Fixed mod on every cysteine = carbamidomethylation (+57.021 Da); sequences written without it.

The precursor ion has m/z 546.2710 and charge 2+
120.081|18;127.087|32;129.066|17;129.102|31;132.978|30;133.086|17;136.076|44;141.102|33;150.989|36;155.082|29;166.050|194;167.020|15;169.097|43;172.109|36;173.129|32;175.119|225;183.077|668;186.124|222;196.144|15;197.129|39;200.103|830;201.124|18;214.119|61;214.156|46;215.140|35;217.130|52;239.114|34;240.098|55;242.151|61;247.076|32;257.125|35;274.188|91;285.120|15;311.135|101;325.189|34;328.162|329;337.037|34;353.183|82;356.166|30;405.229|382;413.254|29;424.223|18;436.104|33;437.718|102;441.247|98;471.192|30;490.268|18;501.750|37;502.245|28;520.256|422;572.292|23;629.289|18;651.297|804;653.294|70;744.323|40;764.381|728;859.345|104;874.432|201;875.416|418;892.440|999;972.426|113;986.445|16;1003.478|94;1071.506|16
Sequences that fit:
#1 AQQLMDMVR - 0.99
Modifications: none
Elemental formula: C44H78N14O14S2
Monoisotopic mass: 1090.5263 Da
Precursor error: +1.0 ppm
Explained intensity: 80%
Bonds covered: 7 of 8
Source protein: ATPase PAAT (PAAT, Q9H8K7)
Location: 204-212
Species: Homo sapiens
Neutral mass: 1090.527 Da
Order not fixed by the main ion series: A1-Q2
Peak identities:
  172.109 a2
  175.119 y1
  183.077 b2-NH3
  200.103 b2
  214.156 int QL-CO
  242.151 int QL
  247.076 int MD
  257.125 int QQ
  274.188 y2
  311.135 b3-NH3
  328.162 b3
  405.229 y3
  413.254 a4
  424.223 b4-NH3
  437.718 y7-H2O^2
  441.247 b4
  501.750 y8-H2O^2
  502.245 y4-H2O
  520.256 y4
  572.292 b5
  651.297 y5
  764.381 y6
  874.432 y7-H2O
  875.416 y7-NH3
  892.440 y7
  1003.478 y8-NH3

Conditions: Sample species: Homo sapiens. Ions fragmented via HCD.